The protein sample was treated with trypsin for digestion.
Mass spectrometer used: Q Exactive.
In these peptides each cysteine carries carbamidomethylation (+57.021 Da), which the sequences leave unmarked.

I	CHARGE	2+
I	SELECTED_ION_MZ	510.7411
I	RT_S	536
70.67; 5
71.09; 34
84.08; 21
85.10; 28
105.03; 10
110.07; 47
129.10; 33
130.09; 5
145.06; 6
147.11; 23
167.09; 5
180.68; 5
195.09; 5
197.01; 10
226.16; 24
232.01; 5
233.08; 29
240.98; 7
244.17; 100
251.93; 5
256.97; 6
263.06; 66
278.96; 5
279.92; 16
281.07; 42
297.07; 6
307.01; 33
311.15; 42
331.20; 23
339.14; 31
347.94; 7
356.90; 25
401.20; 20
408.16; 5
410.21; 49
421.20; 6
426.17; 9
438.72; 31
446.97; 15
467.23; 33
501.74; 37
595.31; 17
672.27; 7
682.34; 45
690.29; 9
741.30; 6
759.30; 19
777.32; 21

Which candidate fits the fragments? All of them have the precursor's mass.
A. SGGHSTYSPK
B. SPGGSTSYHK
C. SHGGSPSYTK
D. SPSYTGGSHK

Result: A, SGGHSTYSPK.

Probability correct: 0.99
What each peak is: 84.08 -> immonium K-NH3 | 110.07 -> immonium H | 129.10 -> y(1)-H2O+ | 130.09 -> y(1)-NH3+ | 145.06 -> b(2)+ | 147.11 -> y(1)+ | 167.09 -> int(GH-CO) | 195.09 -> int(GH) | 226.16 -> y(2)-H2O+ | 244.17 -> y(2)+ | 311.15 -> a(4)+ | 331.20 -> y(3)+ | 339.14 -> b(4)+ | 401.20 -> y(7)-H2O++ | 408.16 -> b(5)-H2O+ | 410.21 -> y(7)++ | 426.17 -> b(5)+ | 438.72 -> y(8)++ | 467.23 -> y(9)++ | 501.74 -> parent-H2O++ | 595.31 -> y(5)+ | 672.27 -> b(7)-H2O+ | 682.34 -> y(6)+ | 690.29 -> b(7)+ | 759.30 -> b(8)-H2O+ | 777.32 -> b(8)+